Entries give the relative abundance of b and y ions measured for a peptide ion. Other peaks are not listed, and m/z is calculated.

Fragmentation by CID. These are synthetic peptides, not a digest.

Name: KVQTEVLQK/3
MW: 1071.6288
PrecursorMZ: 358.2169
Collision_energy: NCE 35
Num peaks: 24
138.089 1 y2²⁺
147.113 22 y1
178.618 1 b3²⁺
194.631 12 y3²⁺
228.171 3 b2
229.142 5 b4²⁺
244.166 30 y4²⁺
275.171 10 y2
293.663 39 b5²⁺
308.687 8 y5²⁺
343.198 75 b6²⁺
356.229 1 b3
359.211 1 y6²⁺
388.255 73 y3
399.740 10 b7²⁺
423.240 8 y7²⁺
457.277 13 b4
472.774 77 y8²⁺
487.324 100 y4
586.320 46 b5
616.366 5 y5
685.388 7 b6
717.414 1 y6
798.472 2 b7

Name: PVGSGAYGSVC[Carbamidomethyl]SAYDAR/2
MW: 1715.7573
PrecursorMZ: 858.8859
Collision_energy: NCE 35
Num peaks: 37
246.156 6 y2
254.150 2 b3
341.182 4 b4
361.183 7 y3
398.203 2 b5
469.241 12 b6
471.211 1 y8²⁺
514.727 1 y9²⁺
524.246 14 y4
543.238 2 y10²⁺
595.283 11 y5
624.769 6 y11²⁺
632.304 14 b7
660.288 1 y12²⁺
682.315 20 y6
689.325 5 b8
732.315 1 y14²⁺
760.825 20 y15²⁺
776.357 5 b9
810.360 8 y16²⁺
842.346 58 y7
875.426 4 b10
941.415 25 y8
1028.447 28 y9
1035.456 4 b11
1085.468 100 y10
1122.488 2 b12
1193.526 4 b13
1248.531 65 y11
1319.568 13 y12
1356.589 5 b14
1376.590 17 y13
1463.622 8 y14
1471.616 22 b15
1520.643 23 y15
1542.653 2 b16
1619.712 1 y16

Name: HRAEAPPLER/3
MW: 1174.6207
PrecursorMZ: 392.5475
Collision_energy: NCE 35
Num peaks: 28
147.587 2 b2²⁺
175.119 7 y1
183.106 2 b3²⁺
209.126 1 y3²⁺
247.627 20 b4²⁺
257.653 7 y4²⁺
283.146 41 b5²⁺
294.167 2 b2
304.162 3 y2
306.179 98 y5²⁺
331.672 76 b6²⁺
341.698 1 y6²⁺
365.204 4 b3
380.198 8 b7²⁺
417.246 12 y3
436.741 10 b8²⁺
494.247 9 b4
501.262 12 b9²⁺
514.298 100 y4
519.788 4 y9²⁺
565.284 76 b5
611.351 21 y5
662.337 1 b6
682.388 3 y6
759.390 1 b7
811.431 1 y7
872.474 1 b8
882.468 1 y8

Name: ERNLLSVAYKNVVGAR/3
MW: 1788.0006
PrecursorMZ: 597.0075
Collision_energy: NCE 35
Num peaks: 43
175.119 2 y1
246.156 1 y2
251.161 1 y5²⁺
257.143 1 b4²⁺
286.151 2 b2
303.178 7 y3
308.182 1 y6²⁺
357.201 1 b6²⁺
372.230 9 y7²⁺
400.194 1 b3
402.246 28 y4
406.735 1 b7²⁺
442.253 2 b8²⁺
453.761 11 y8²⁺
489.280 8 y9²⁺
501.314 24 y5
513.278 5 b4
523.785 1 b9²⁺
538.814 4 y10²⁺
582.330 7 y11²⁺
587.833 2 b10²⁺
615.357 100 y6
626.362 10 b5
638.872 2 y12²⁺
644.854 15 b11²⁺
694.388 9 b12²⁺
695.414 10 y13²⁺
713.394 11 b6
743.452 31 y7
752.436 7 y14²⁺
772.433 2 b14²⁺
807.952 1 b15²⁺
812.462 20 b7
830.486 1 y15²⁺
883.500 39 b8
906.516 20 y8
977.553 9 y9
1046.563 33 b9
1076.621 1 y10
1163.653 1 y11
1174.658 3 b10
1276.737 1 y12
1389.821 1 y13

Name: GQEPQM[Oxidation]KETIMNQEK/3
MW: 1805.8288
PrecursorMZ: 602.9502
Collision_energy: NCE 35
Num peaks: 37
186.087 8 b2
276.155 4 y2
315.130 15 b3
325.152 2 y5²⁺
381.694 7 y6²⁺
404.214 3 y3
408.189 2 b7²⁺
412.183 1 b4
432.218 5 y7²⁺
472.711 13 b8²⁺
496.740 4 y8²⁺
518.257 34 y4
523.235 29 b9²⁺
540.241 3 b5
560.787 5 y9²⁺
579.777 52 b10²⁺
634.305 1 y10²⁺
645.297 20 b11²⁺
649.297 79 y5
687.277 5 b6
698.334 1 y11²⁺
702.318 5 b12²⁺
746.860 100 y12²⁺
762.381 32 y6
766.348 7 b13²⁺
811.382 65 y13²⁺
815.372 2 b7
830.869 21 b14²⁺
863.429 17 y7
875.411 1 y14²⁺
944.414 4 b8
992.472 1 y8
1045.462 7 b9
1120.567 1 y9
1158.546 1 b10
1289.586 1 b11
1403.629 1 b12

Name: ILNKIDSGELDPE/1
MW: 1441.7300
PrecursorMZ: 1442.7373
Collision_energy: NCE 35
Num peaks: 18
469.313 1 b4
473.224 1 y4
582.397 3 b5
602.267 1 y5
659.288 1 y6
697.424 7 b6
746.320 1 y7
784.456 2 b7
841.478 2 b8
861.347 1 y8
970.520 8 b9
974.431 1 y9
1083.604 10 b10
1102.526 1 y10
1198.631 100 b11
1216.569 1 y11
1295.684 10 b12
1329.653 1 y12

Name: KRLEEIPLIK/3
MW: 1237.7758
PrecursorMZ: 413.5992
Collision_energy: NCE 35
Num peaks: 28
143.105 1 b2²⁺
147.113 9 y1
187.144 1 y3²⁺
235.670 44 y4²⁺
260.197 6 y2
264.169 1 b4²⁺
285.203 1 b2
292.213 4 y5²⁺
328.690 9 b5²⁺
356.734 1 y6²⁺
373.281 6 y3
385.232 21 b6²⁺
398.287 1 b3
433.758 3 b7²⁺
470.334 100 y4
477.797 2 y8²⁺
490.300 22 b8²⁺
527.330 2 b4
546.842 19 b9²⁺
555.848 14 y9²⁺
583.418 5 y5
656.373 3 b5
712.460 5 y6
769.457 5 b6
841.503 1 y7
866.509 1 b7
954.587 1 y8
979.594 2 b8

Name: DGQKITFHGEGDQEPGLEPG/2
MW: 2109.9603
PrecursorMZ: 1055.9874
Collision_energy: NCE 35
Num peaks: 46
301.114 1 b3
302.135 1 y3
415.219 1 y4
429.209 1 b4
472.240 1 y5
542.293 2 b5
557.270 1 b10²⁺
569.293 14 y6
643.294 2 b12²⁺
643.341 2 b6
661.286 1 y13²⁺
698.336 2 y7
707.323 1 b13²⁺
785.344 1 y15²⁺
790.409 3 b7
820.371 2 b15²⁺
826.394 7 y8
841.886 2 y16²⁺
848.882 5 b16²⁺
905.424 17 b17²⁺
905.934 17 y17²⁺
927.468 6 b8
941.421 2 y9
969.945 100 b18²⁺
969.963 100 y18²⁺
984.490 2 b9
998.443 20 y10
998.474 20 y19²⁺
1018.471 12 b19²⁺
1113.532 4 b10
1127.485 1 y11
1170.554 2 b11
1184.507 4 y12
1285.581 11 b12
1321.566 4 y13
1413.639 4 b13
1468.634 2 y14
1542.682 24 b14
1569.682 3 y15
1639.735 1 b15
1682.766 1 y16
1696.756 5 b16
1809.840 2 b17
1810.861 1 y17
1938.883 1 b18
1938.919 1 y18

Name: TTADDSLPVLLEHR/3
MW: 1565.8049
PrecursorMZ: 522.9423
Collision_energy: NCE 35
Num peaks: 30
175.119 3 y1
203.103 6 b2
221.114 1 y3²⁺
274.140 1 b3
277.656 1 y4²⁺
312.178 1 y2
334.198 1 y5²⁺
383.732 1 y6²⁺
389.167 1 b4
432.259 4 y7²⁺
441.220 1 y3
504.194 2 b5
532.317 2 y9²⁺
554.305 1 y4
589.830 3 y10²⁺
647.344 7 y11²⁺
667.389 1 y5
682.862 100 y12²⁺
696.854 1 b13²⁺
704.310 1 b7
733.386 5 y13²⁺
766.457 1 y6
801.362 1 b8
863.510 2 y7
900.431 1 b9
976.594 1 y8
1013.515 1 b10
1063.626 1 y9
1178.653 1 y10
1255.642 1 b12

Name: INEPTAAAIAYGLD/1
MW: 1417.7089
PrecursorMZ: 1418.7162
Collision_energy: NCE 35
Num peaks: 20
454.230 1 b4
467.214 1 y4
538.251 1 y5
555.277 1 b5
626.314 2 b6
651.335 1 y6
697.352 4 b7
722.372 4 y7
768.389 16 b8
793.409 4 y8
864.446 15 y9
881.473 34 b9
952.510 30 b10
965.494 1 y10
1062.547 19 y11
1115.573 75 b11
1172.595 38 b12
1191.589 4 y12
1285.679 100 b13
1305.632 1 y13

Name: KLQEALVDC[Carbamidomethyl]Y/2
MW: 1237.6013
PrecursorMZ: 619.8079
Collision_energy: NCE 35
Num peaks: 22
182.081 2 y1
242.186 1 b2
285.666 1 b5²⁺
342.112 14 y2
342.208 14 b6²⁺
370.245 4 b3
391.742 1 b7²⁺
449.256 3 b8²⁺
457.139 49 y3
499.287 5 b4
529.271 19 b9²⁺
556.207 28 y4
570.325 17 b5
669.291 14 y5
683.409 47 b6
740.328 6 y6
782.477 100 b7
869.371 6 y7
897.504 20 b8
997.430 2 y8
1057.535 17 b9
1110.514 1 y9